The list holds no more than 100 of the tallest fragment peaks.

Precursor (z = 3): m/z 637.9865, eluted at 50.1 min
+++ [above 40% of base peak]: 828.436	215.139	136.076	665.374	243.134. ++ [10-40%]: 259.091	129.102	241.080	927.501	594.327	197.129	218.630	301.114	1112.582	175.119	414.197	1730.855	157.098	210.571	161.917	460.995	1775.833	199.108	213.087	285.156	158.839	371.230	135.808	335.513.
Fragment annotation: 136.076 -> immonium Y, 175.119 -> y1, 215.139 -> a2, 241.080 -> int EE-H2O, 243.134 -> b2, 259.091 -> int EE, 285.156 -> int NAV, 301.114 -> int GEN, 414.197 -> int LGEN, 665.374 -> y6, 828.436 -> y7, 927.501 -> y8, 1112.582 -> y10
Potential peptides:
  IEEELGENAVYAGSKFR (good)
Mods: none
Theoretical neutral mass: 1910.9374 Da
Error: +0.1 ppm
Bond coverage: 6 of 16
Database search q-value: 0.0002
Stretches of unproven order: I1-E2, E3-E7, N8-A9, A12-F16

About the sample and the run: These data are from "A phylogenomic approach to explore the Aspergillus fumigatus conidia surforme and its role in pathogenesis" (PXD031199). Recorded for this sample: material: conidial surface peptides (trypsin shaving); medium: potato dextrose agar. Proteins were proteolysed with trypsin. Spectrometer: Q Exactive HF.